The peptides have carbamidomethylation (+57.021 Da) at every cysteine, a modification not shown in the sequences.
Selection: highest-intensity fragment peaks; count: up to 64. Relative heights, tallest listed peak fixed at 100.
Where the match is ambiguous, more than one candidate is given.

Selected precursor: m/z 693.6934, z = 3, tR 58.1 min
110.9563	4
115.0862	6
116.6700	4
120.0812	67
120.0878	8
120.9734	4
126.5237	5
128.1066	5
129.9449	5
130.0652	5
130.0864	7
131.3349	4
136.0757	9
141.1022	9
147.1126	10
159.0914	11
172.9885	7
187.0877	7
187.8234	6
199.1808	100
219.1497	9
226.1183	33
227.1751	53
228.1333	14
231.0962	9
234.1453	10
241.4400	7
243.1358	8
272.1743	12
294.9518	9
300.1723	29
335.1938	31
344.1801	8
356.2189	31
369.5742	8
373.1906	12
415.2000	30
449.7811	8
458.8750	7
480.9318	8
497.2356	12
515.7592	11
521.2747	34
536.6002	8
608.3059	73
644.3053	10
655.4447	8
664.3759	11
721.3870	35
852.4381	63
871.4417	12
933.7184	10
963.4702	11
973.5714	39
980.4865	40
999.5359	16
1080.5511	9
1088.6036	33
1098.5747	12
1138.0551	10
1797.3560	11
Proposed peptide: LLEPSSPQFVQMLSWTSK isolated at M+1
Confidence: fairly confident
Theoretical neutral mass: 2077.0554 Da; Share of listed intensity explained: 63%; Bond coverage: 10 of 17; Order not fixed by the main ion series: P4-Q8, F9-V10, Q11-M12
Annotation: 147.1126 y_1, 234.1453 y_2, 335.1938 y_3, 521.2747 y_4, 608.3059 y_5, 721.3870 y_6, 980.4865 y_8, 227.1751 b_2, 356.2189 b_3, 852.4381 b_8, 1098.5747 b_10, 130.0864 y_1-NH3, 963.4702 y_8-NH3, 1080.5511 b_10-H2O, 199.1808 a_2, 226.1183 PQ internal, 228.1333 VQ internal, 243.1358 LE internal, 373.1906 QML internal, 497.2356 PSSPQ internal, 644.3053 PSSPQF internal, 120.0812 imm. F, 159.0914 imm. W

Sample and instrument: Sampled organism(s): Homo sapiens. Protease used: trypsin. The fragmentation method was HCD.